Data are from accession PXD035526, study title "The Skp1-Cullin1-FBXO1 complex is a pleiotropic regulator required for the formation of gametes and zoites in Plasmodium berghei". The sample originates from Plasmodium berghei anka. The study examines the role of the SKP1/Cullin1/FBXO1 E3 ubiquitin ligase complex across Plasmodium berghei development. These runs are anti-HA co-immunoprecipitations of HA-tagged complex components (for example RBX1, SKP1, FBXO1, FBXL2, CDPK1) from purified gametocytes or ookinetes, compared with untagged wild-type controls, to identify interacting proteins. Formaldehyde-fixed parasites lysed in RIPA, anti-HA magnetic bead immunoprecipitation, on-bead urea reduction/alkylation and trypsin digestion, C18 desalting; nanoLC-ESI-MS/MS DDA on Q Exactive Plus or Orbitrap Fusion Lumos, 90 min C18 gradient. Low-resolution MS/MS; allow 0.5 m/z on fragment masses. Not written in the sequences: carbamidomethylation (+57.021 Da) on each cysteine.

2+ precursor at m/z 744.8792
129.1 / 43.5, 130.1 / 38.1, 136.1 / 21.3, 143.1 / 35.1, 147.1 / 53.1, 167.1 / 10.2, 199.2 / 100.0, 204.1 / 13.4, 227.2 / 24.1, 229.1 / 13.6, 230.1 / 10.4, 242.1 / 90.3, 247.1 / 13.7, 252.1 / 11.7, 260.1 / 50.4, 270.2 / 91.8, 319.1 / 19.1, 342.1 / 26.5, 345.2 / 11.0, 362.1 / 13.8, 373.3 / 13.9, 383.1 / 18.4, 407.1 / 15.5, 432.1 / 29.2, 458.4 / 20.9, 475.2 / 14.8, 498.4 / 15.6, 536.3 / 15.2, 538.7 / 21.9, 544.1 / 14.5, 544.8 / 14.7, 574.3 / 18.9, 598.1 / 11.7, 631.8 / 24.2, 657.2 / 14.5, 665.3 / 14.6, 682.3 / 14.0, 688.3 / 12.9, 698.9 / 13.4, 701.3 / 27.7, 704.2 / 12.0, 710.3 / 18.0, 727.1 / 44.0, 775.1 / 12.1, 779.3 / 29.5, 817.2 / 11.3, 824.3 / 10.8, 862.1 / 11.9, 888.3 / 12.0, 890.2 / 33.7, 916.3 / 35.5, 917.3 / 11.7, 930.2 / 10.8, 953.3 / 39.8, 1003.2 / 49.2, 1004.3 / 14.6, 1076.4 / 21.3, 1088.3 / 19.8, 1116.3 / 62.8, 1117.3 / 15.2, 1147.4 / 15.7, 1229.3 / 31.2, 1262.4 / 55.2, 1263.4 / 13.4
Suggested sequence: LIDACHNEYLLK
Chance of being right: 99%
Not ruled out: -
Elemental formula: C66H105N17O20S | Mass error: -0.3 ppm | Intensity explained: 52% | Precursor neutral mass: 1487.744 Da | Residues whose order the peaks leave open: none
Matched peaks:
m/z 147.1: y1
m/z 260.1: y2
m/z 373.3: y3
m/z 536.3: y4
m/z 665.3: y5
m/z 779.3: y6
m/z 916.3: y7
m/z 1076.4: y8
m/z 538.7: y8++
m/z 1147.4: y9
m/z 574.3: y9++
m/z 1262.4: y10
m/z 631.8: y10++
m/z 688.3: y11++
m/z 227.2: b2
m/z 342.1: b3
m/z 710.3: b6
m/z 824.3: b7
m/z 953.3: b8
m/z 1116.3: b9
m/z 1229.3: b10
m/z 242.1: y2-H2O
m/z 199.2: a2
m/z 136.1: imm Y
m/z 917.3: y7 13C
m/z 1117.3: b9 13C
m/z 1263.4: y10 13C